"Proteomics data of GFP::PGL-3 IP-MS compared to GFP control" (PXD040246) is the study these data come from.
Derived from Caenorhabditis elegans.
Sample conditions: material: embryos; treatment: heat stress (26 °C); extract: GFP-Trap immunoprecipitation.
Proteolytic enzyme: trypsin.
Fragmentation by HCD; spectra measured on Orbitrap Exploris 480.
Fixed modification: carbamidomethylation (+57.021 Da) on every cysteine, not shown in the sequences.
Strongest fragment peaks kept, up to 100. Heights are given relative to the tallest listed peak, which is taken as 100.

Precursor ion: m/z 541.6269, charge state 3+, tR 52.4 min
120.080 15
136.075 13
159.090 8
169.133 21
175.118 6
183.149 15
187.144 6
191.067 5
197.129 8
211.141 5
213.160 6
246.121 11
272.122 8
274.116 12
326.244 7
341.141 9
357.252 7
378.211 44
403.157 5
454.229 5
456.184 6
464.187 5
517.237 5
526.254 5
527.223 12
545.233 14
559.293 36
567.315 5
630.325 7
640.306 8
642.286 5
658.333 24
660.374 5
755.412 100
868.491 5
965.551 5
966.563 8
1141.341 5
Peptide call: SWEAALPIPVANQAR
Probability correct: 99%
Other contenders: none in contention
Molecular formula: C73H115N21O21; Theoretical neutral mass: 1621.8576 Da; Share of listed intensity explained: 66%; Backbone bonds with an ion: 8 of 14; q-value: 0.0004
Fragment annotation: W immonium (159.090) | int. PV-CO (169.133) | y1 (175.118) | int. PV (197.129) | a2 (246.121) | int. EAA (272.122) | b2 (274.116) | y7++ (378.211) | b3 (403.157) | b4-H2O (456.184) | a5 (517.237) | b5-H2O (527.223) | b5 (545.233) | y5 (559.293) | b6-H2O (640.306) | y7 (755.412) | y8 (868.491) | y9 (965.551)